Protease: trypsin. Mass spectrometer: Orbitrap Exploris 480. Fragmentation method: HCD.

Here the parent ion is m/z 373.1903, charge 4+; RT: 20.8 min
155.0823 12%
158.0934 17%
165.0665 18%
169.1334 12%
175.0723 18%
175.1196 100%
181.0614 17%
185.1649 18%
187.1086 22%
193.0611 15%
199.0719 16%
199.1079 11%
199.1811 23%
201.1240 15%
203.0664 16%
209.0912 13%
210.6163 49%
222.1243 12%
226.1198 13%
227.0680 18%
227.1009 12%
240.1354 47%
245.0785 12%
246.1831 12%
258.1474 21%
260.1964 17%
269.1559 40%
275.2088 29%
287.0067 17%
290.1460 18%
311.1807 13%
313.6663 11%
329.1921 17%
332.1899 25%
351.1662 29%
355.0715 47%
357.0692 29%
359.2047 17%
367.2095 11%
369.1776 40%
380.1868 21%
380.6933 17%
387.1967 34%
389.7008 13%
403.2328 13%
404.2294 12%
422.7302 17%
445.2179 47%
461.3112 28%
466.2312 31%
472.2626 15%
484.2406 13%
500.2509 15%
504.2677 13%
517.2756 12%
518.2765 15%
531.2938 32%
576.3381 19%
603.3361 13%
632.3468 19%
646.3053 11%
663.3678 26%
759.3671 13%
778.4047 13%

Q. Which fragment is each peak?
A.
- y2 +KK, 275.21
- y4 +SV, 461.31
- y5 +D, 576.34
- y6 +S, 663.37
- y6++, 332.19
- y7 +D, 778.40
- y7++, 389.70
- b2 +EK, 258.15
- b3 +E, 387.20
- b4 +P, 484.24
- y7-H2O++, 380.69
- y8-H2O++, 445.22
- b2-H2O, 240.14
- b3-H2O, 369.18
- b4-H2O, 466.23

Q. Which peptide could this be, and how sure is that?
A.
#1 EKEPVEDSDSVKK: 0.99

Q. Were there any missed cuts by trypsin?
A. 2; cleavage was missed after K2 and K12.

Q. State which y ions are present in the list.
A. y2, y4, y5, y6 and y7.

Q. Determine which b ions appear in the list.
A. b2, b3 and b4.

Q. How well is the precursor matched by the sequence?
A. Compared with the calculated m/z (373.1900), the error amounts to +0.9 ppm.